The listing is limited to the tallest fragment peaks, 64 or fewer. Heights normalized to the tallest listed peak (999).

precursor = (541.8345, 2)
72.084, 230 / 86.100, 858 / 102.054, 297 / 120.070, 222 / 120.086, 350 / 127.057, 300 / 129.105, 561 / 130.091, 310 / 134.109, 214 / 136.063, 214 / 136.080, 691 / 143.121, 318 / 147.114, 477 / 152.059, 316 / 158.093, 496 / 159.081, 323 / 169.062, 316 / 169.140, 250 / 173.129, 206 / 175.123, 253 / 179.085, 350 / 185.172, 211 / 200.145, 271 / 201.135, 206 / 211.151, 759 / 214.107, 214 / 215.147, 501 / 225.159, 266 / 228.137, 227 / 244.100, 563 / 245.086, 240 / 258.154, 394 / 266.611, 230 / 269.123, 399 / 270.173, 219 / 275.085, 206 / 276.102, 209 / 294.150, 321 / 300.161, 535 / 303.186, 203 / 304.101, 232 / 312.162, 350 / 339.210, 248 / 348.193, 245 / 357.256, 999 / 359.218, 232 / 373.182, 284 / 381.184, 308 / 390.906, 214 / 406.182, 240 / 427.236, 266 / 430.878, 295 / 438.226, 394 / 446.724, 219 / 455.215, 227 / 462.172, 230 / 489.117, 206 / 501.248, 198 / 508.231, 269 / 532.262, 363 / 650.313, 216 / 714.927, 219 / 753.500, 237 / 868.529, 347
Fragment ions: y1 = 147.114 | y3 = 357.256 | y7 = 753.500 | y8 = 868.529 | b2 = 215.147 | b4 = 427.236 | y1-H2O = 129.105 | y1-NH3 = 130.091 | b3-H2O = 312.162 | Imm-V = 72.084 | Imm-L/I = 86.100
Best match: LTDPSVIPLK, 99%
Monoisotopic mass: 1081.6383 Da; Share of listed intensity explained: 25%; Backbone bonds with an ion: 5 of 9; Observed mass: 1081.654 Da; Residues the ladder does not order: L1-T2, S5-I7, P8-L9

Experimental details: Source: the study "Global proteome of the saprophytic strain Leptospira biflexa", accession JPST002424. Experimental condition: organism: Leptospira biflexa; strain: serovar Patoc strain Patoc 1 (Paris); fraction: gel section 9. Peptides were generated by digestion with trypsin. The measurements were made on Q Exactive.